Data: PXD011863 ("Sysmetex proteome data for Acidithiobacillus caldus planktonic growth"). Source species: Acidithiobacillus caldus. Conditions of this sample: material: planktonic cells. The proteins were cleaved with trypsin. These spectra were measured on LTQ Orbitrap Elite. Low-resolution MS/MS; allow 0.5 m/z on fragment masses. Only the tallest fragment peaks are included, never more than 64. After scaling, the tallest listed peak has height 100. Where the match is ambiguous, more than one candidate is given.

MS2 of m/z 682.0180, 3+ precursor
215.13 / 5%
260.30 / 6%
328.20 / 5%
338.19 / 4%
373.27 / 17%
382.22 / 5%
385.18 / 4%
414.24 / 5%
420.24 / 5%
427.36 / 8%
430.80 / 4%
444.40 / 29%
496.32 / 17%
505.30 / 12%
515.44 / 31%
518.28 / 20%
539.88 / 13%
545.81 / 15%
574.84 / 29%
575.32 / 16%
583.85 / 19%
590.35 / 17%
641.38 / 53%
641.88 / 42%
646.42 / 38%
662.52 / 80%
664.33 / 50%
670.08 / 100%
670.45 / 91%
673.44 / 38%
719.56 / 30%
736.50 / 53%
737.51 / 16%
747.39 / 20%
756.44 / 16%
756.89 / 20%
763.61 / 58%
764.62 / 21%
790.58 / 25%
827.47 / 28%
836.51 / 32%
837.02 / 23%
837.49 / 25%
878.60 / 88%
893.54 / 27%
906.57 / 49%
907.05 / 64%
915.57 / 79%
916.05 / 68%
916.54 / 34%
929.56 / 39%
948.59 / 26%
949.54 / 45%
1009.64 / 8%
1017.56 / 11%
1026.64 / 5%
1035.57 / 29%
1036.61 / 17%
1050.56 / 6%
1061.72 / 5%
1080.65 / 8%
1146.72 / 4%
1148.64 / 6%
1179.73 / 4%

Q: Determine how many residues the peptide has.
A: Length: 19 residues.

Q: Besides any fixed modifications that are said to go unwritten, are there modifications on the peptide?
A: No modifications to list.

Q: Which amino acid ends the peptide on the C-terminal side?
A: K, that is, lysine.

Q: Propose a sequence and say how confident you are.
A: TILVHGDPDSMDTFAALLK, confident

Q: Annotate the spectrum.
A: 215.13 = b2, 260.30 = y2, 328.20 = b3, 373.27 = y3, 382.22 = y7²⁺, 427.36 = b4, 444.40 = y4, 496.32 = y9-H2O²⁺, 505.30 = y9²⁺, 515.44 = y5, 518.28 = b10²⁺, 574.84 = b11-H2O²⁺, 583.85 = b11²⁺, 641.38 = b12²⁺, 662.52 = y6, 736.50 = b7, 737.51 = b7 iso1, 756.44 = b14-H2O²⁺, 763.61 = y7, 764.62 = y7 iso1, 827.47 = b16-H2O²⁺, 836.51 = b16²⁺, 878.60 = y8, 915.57 = y17²⁺, 948.59 = b9, 949.54 = b18²⁺, 1009.64 = y9, 1017.56 = b10-H2O, 1035.57 = b10, 1036.61 = b10 iso1, 1148.64 = b11-H2O

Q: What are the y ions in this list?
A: y2, y3, y4, y5, y6, y7, y8, y9 and y17.